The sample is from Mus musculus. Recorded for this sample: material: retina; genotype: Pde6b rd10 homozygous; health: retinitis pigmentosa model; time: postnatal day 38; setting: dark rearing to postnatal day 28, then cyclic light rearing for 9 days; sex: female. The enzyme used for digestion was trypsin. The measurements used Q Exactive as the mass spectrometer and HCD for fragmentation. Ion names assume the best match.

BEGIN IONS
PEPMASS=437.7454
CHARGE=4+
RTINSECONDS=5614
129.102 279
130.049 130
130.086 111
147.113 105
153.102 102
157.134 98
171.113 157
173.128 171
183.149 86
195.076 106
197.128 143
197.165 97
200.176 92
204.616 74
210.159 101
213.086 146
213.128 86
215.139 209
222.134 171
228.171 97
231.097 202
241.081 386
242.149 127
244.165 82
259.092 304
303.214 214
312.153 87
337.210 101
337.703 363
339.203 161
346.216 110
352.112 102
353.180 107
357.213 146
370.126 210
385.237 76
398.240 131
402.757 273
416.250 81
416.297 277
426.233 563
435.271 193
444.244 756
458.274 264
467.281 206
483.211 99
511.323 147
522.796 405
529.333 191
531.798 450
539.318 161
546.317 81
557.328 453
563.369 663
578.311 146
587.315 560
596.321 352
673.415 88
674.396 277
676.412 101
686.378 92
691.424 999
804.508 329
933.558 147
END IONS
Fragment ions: 147.113 y1, 303.214 y2, 416.297 y3, 563.369 y4, 691.424 y5, 346.216 y5 2+, 804.508 y6, 402.757 y6 2+, 933.558 y7, 467.281 y7 2+, 531.798 y8 2+, 596.321 y9 2+, 228.171 b2, 357.213 b3, 444.244 b4, 557.328 b5, 686.378 b6, 129.102 y1-H2O, 130.086 y1-NH3, 674.396 y5-NH3, 337.703 y5-NH3 2+, 458.274 y7-H2O 2+, 522.796 y8-H2O 2+, 587.315 y9-H2O 2+, 210.159 b2-H2O, 339.203 b3-H2O, 426.233 b4-H2O, 539.318 b5-H2O, 200.176 a2, 416.250 a4, 529.333 a5, 231.097 EE-CO internal, 241.081 EE-H2O internal, 242.149 IQ internal, 259.092 EE internal
Top candidate: KVESLEEEIQFLRK
How sure: very strong
PTMs: none
Elemental formula: C78H130N20O25
Theoretical neutral mass: 1746.9516 Da
Protein: Glial fibrillary acidic protein (Gfap, P03995)
Location: 186-199
Species: Mus musculus
Precursor neutral mass: 1746.952 Da